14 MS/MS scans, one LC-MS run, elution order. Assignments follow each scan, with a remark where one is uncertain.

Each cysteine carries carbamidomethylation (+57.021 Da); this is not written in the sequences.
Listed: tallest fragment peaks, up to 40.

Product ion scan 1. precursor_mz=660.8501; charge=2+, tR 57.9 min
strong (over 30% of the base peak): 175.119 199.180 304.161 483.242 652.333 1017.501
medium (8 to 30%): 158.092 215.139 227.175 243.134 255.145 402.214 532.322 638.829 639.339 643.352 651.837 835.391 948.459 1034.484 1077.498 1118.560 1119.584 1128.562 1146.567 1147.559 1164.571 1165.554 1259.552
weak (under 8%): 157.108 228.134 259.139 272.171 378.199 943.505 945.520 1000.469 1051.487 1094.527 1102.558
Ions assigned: y1 175.119, a2 199.180, p-NH3(2+) 652.333, b2 227.175, p-H2O(2+) 651.837, y1-NH3 158.092, internal IT 215.139, b12 1146.567, b9 835.391, y11-NH3 1077.498, b12-H2O 1128.562, y1-H2O 157.108, b3 378.199, y2-NH3 259.139, y11 1094.527
Peptide call: LLEGQSGAGPITR with a sodium ion in place of a proton (+21.982 Da); the site is not settled
Conf.: 35%
Not ruled out: another sequence or form [65%]

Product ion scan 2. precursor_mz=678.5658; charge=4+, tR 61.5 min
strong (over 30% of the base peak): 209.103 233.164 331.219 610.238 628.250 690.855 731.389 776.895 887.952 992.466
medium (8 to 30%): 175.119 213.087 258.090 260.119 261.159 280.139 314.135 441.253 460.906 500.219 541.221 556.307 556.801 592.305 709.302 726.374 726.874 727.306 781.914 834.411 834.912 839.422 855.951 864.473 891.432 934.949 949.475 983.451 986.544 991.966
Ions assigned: y11(2+) 690.855, y13(2+) 776.895, b6-H2O 610.238, y2 331.219, b6 628.250, y17(2+) isotope 992.466, b2 209.103, y11(3+) 460.906, y17(2+) 991.966, y14(2+) isotope 834.912, y1 175.119, y12(2+) isotope 726.874, y14(2+) 834.411, y12(2+) 726.374, b7-H2O 709.302, y7(2+) 441.253, internal PC 258.090, y16(2+) 934.949, y17-NH3(2+) 983.451, y15(2+) 891.432, internal PCIE 500.219, b5 541.221, y7-NH3 864.473, b3 280.139
Peptide call: HAATCSVNSNDTAPCIEPLPQDRR at M+2
Conf.: 80%
Not ruled out: HAATCSVN(+0.98)SNDTAPCIEPLPQDRR at M+1 [15%]
The extra dalton could be deamidation or an isotope peak.
Taxon: Ruegeria pomeroyi

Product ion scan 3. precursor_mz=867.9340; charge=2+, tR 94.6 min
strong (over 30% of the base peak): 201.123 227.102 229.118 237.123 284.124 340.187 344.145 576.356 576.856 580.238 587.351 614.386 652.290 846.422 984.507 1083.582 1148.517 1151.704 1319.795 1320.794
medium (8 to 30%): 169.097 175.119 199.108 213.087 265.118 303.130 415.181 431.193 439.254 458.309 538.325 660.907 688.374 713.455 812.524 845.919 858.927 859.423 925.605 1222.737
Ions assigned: b6 652.290, y10 1083.582, y5 587.351, y9 984.507, b11 1148.517, y1 175.119, internal GDEL 415.181, p-NH3(2+) 859.423, p-H2O(2+) 858.927, y4 458.309, b3 303.130
Peptide call: TNSIVDVPQGDELLGR with a sodium ion in place of a proton (+21.982 Da); the site is not settled
Conf.: 40%
Not ruled out: another sequence or form [60%]

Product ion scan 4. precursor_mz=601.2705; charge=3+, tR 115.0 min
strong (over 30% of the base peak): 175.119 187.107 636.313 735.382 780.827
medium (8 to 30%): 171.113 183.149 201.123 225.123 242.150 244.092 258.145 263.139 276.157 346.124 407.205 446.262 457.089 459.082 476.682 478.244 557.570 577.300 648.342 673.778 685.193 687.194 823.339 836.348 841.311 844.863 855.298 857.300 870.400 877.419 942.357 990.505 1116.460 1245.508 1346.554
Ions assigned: y14(2+) 780.827, y12(2+) 673.778, y15-NH3(2+) 836.348, y15(2+) 844.863, b2 242.150, y2-H2O 258.145, b2-NH3 225.123, y12 1346.554, y10 1116.460, y2 276.157, y4 446.262, b7 823.339, y6 648.342, y11 1245.508, y5 577.300
Peptide call: IQDVTEDMAEAMGLEK with a sodium ion in place of a proton (+21.982 Da); the site is not settled
Conf.: 90%
Taxon: Ruegeria pomeroyi

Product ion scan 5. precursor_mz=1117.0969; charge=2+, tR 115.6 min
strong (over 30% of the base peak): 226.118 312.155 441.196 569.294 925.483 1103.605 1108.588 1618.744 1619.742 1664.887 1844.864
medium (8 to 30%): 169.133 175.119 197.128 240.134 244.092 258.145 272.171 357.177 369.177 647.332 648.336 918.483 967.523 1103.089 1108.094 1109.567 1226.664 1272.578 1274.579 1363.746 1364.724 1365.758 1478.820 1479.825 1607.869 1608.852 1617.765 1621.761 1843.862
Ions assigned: y8 925.483, y12 1363.746, b3 244.092, b4 357.177, y1 175.119
Peptide call: DGALLVDGQPLIDPSKFAGYR at M+1
Conf.: 55%
Not ruled out: TPVRVCRFWNAPPVLGHAR [15%]; another sequence or form [30%]
Different peptides fit this precursor.

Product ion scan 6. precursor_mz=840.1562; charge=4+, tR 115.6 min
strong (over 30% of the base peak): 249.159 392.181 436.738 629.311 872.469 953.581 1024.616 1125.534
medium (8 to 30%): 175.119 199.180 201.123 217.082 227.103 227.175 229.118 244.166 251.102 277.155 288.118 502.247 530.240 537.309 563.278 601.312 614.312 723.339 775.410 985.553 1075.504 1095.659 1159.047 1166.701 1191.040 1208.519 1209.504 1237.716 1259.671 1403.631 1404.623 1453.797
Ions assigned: y8 872.469, y8(2+) 436.738, internal DLY 392.181, internal PPMGFV 629.311, y2 244.166, b2 229.118, a2 201.123, y7 775.410, internal PPMGF 530.240, y9 985.553
Peptide call: LDTDSGIASYAAPEKDLYEM(+15.99)GEIPPMGFVPK
Conf.: 60%
Not ruled out: another sequence or form [40%]

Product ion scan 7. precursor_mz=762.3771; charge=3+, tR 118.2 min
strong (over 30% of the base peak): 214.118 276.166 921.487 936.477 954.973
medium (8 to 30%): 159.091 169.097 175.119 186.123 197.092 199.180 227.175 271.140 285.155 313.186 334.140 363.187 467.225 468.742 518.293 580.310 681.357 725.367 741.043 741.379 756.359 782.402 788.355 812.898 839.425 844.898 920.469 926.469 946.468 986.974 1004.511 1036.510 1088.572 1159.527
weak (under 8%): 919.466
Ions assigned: b2 214.118, y8 936.477, y2 276.166, y18-CH4SO(2+) 954.973, y18(2+) 986.974, y15-CH4SO(2+) 812.898, y19-CH4SO(2+) 1004.511, y15(2+) 844.898, y14-CH4SO(2+) 756.359, y14(2+) 788.355, a2 186.123, p-CH4SO(3+) isotope 741.379, y1 175.119, b2-NH3 197.092, y7 839.425, y5 681.357, internal II-CO 199.180, y19(2+) 1036.510, internal II 227.175, internal NVG 271.140, b5-NH3 467.225, p-CH4SO(3+) 741.043, y8(2+) 468.742, y4 518.293, y6 782.402, b6-NH3 580.310, b3 313.186, internal GNI 285.155, b11 1088.572
Peptide call: VNVGNIIGAVENM(+15.99)PGTYLETR plus a sodium ion in place of a proton (+21.982 Da), site not determined
Conf.: 90%
Taxon: Ruegeria pomeroyi

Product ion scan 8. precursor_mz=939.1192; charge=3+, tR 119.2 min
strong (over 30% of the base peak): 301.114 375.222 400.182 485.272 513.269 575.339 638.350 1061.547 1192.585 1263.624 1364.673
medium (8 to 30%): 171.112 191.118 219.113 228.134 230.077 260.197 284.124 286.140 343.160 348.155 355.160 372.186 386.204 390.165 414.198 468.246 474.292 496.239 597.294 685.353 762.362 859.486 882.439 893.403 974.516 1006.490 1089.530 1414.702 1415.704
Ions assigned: y6 638.350, y8 882.439
Peptide call: ILLSEPYEVPEFPADMTPM(+15.99)PPPEAK at M+1
Conf.: 45%
Not ruled out: VM(+15.99)GSNGELLNVFVQEVRDYCNSLR [10%]; another sequence or form [45%]
Different peptides fit this precursor.

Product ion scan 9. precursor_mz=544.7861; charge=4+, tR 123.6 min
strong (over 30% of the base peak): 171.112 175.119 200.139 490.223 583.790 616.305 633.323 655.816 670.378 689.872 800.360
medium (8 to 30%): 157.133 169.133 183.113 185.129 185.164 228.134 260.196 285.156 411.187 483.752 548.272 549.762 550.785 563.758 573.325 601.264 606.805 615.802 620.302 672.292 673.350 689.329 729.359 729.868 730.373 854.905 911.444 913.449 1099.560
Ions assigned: y6 670.378, b2 171.112, y2 260.196, y16(2+) 854.905, y5 573.325, y17(2+) 911.444
Peptide call: VAALLSGDVDFIAPVPPTDLK with a calcium ion in place of two protons (+37.947 Da); the site is not settled
Conf.: 40%
Not ruled out: another sequence or form [60%]

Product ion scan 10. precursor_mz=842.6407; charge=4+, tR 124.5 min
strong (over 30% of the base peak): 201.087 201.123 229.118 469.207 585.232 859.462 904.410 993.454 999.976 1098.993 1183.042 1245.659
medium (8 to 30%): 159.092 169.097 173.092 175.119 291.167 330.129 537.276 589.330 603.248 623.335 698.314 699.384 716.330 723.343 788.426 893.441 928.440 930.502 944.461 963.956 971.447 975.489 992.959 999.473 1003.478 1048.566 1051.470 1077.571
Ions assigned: none made
Peptide call: none found

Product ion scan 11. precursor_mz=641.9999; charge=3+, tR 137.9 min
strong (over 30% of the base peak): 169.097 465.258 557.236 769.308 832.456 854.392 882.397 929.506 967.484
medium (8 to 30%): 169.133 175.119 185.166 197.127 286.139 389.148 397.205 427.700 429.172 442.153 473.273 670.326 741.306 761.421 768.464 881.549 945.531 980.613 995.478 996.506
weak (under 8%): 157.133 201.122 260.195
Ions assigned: y8 929.506, b9 882.397, a10 967.484, b8 769.308, y8(2+) 465.258, y7 832.456, internal PAMEQ 557.236, internal PA 169.097, y6 761.421, b10 995.478, internal MEQ 389.148, y2 260.195
Peptide call: FGLDGGEALIPAMEQIIK plus a sodium ion in place of a proton (+21.982 Da), site not determined
Conf.: 40%
Not ruled out: another sequence or form [60%]

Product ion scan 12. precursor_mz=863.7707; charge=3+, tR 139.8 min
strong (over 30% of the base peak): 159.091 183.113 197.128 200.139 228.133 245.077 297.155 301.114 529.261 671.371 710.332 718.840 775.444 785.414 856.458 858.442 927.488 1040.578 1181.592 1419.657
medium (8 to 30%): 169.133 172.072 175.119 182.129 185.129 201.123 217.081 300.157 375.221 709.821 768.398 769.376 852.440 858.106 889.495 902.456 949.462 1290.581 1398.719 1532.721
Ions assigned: y9 927.488, a2 200.139, y6 671.371, y10 1040.578, internal VT-H2O 183.113, y8 856.458, b2 228.133, y7 785.414, y23(2+) 1181.592, internal PAQ 297.155, internal AI 185.129, b13-NH3 1290.581, internal TD 217.081, y17(2+) 902.456, y3 375.221, b8-NH3 769.376, b15-NH3 1532.721, internal VT 201.123
Peptide call: QVTDTGAIEAALDEIIAANPAQVEK and a sodium ion in place of a proton (+21.982 Da), position not fixed by the fragments
Conf.: 40%
Not ruled out: another sequence or form [60%]

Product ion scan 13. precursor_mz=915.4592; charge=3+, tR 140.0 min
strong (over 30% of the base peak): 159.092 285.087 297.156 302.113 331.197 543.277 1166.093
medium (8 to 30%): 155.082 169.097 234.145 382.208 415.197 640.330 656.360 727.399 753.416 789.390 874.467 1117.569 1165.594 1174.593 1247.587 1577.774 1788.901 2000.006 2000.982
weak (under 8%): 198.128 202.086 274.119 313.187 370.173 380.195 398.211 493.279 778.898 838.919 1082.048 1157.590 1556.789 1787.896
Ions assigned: none made
Peptide call: not identified

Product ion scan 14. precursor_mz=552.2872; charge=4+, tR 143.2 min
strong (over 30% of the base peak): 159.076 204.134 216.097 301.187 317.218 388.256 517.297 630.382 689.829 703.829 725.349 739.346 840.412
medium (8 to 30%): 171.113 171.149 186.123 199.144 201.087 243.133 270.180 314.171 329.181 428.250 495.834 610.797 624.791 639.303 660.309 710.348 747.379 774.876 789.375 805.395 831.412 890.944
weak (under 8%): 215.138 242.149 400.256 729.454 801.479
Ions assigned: y2 204.134, y6 630.382, y5 517.297, b2 159.076, y4 388.256, y17(2+) 840.412, a4 301.187, b3 216.097, y3 317.218, internal LEA 314.171, internal GI 171.113, internal LE 243.133, b4 329.181, b5 428.250, y15(2+) 747.379, internal GIV 270.180, internal VV-CO 171.149, y17-H2O(2+) 831.412, internal EA 201.087, y2-H2O 186.123, internal VV 199.144, internal AGI 242.149, internal TL 215.138, y7 729.454, a5 400.256
Peptide call: SAGIVVADSPATLGEAVLEAIGK plus a calcium ion in place of two protons (+37.947 Da), site not determined
Conf.: 90%
Taxon: Ruegeria pomeroyi

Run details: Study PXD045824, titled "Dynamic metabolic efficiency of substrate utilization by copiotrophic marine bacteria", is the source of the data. Species listed for the study: Alteromonas macleodii and Ruegeria pomeroyi DSS-3. The sample was digested using trypsin. The data come from Orbitrap Fusion.